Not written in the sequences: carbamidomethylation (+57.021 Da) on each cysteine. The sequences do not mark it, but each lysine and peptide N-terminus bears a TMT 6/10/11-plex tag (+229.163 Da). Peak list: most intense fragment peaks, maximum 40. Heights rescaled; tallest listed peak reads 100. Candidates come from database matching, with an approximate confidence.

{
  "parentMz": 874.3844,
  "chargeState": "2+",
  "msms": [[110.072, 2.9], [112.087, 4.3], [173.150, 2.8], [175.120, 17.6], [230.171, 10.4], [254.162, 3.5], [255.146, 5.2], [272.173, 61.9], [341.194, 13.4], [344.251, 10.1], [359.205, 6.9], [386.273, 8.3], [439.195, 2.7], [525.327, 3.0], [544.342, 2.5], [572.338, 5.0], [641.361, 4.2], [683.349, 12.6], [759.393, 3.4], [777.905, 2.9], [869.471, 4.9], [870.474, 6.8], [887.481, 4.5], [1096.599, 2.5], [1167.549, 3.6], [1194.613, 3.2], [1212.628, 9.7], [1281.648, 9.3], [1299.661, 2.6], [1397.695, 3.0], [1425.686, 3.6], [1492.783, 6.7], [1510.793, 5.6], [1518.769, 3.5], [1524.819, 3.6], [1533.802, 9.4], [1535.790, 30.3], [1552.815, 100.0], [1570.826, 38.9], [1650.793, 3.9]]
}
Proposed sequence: RGES(ph)LDNLDS(ph)PR (99%)
Modified residues: phosphorylation on S4 and phosphorylation on S10; Monoisotopic mass: 1746.7542 Da; Mass error: +0.0 ppm; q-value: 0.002; Protein match: LIM domain only protein 7 (LMO7, Q8WWI1); Species: Homo sapiens; Stretches of unproven order: G2-E3, S4-S10
Annotation: 112.087 = imm(R-NH3) | 175.120 = y1 | 230.171 = cleaved tag | 254.162 = y2-H2O | 255.146 = y2-NH3 | 272.173 = y2 | 341.194 = y3-H3PO4 | 386.273 = b1 | 544.342 = a3 | 572.338 = b3 | 641.361 = b4-H3PO4 | 683.349 = y6-H3PO4 | 869.471 = b6-H3PO4 | 1096.599 = b8-H3PO4

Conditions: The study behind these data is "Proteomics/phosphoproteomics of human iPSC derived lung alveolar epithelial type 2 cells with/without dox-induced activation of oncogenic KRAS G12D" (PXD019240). Species of origin: Homo sapiens. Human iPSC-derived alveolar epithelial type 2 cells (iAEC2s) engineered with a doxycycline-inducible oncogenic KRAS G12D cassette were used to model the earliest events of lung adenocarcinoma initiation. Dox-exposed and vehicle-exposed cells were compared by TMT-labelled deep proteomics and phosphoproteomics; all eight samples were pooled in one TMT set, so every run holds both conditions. Sample details: strain: iPSC line with NKX2-1 GFP and SFTPC tdTomato reporters; material: iPSC-derived alveolar epithelial type 2 cells; genotype: doxycycline-inducible KRAS G12D in AAVS1; extract: phosphopeptide enrichment; tmt mix: doxycycline vs vehicle. The proteins were cleaved with trypsin. The peptides were measured on Q Exactive HF-X. Fragment m/z values are singly charged equivalents where a charge could be assigned, and as recorded otherwise.